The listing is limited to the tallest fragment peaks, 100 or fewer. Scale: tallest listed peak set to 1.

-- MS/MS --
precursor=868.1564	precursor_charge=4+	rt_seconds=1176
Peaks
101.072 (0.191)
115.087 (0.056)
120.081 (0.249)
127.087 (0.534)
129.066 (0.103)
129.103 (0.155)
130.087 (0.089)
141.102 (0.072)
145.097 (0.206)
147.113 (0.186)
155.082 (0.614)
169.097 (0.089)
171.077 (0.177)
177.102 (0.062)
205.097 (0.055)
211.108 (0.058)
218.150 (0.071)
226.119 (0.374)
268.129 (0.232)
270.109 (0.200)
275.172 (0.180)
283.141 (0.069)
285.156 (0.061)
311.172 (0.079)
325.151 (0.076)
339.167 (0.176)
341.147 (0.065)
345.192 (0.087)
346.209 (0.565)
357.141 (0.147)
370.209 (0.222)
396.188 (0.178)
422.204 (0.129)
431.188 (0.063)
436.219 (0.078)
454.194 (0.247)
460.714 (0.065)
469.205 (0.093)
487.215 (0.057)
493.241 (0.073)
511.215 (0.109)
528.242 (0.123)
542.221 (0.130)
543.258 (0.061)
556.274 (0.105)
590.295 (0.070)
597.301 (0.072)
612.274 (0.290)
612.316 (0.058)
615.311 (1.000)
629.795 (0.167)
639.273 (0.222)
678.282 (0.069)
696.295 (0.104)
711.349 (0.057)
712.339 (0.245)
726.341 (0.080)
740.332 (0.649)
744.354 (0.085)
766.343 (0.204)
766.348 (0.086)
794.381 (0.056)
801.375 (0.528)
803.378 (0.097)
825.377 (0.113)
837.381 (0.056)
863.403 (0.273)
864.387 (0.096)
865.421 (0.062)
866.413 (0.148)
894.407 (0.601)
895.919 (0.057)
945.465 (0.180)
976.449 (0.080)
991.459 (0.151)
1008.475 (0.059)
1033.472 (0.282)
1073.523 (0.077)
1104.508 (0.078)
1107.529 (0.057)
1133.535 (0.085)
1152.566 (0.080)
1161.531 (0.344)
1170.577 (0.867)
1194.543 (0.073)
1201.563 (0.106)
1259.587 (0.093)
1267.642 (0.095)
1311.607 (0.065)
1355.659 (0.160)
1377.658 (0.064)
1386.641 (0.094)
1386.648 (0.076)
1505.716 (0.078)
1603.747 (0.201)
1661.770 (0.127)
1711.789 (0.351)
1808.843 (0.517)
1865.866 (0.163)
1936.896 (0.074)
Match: unidentified
Observed mass: 3468.596 Da

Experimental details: Biological source: Equus caballus. Sample conditions: material: superficial digital flexor tendon fascicles; time: 1-2 years. Cleaved with trypsin. Run on Q Exactive.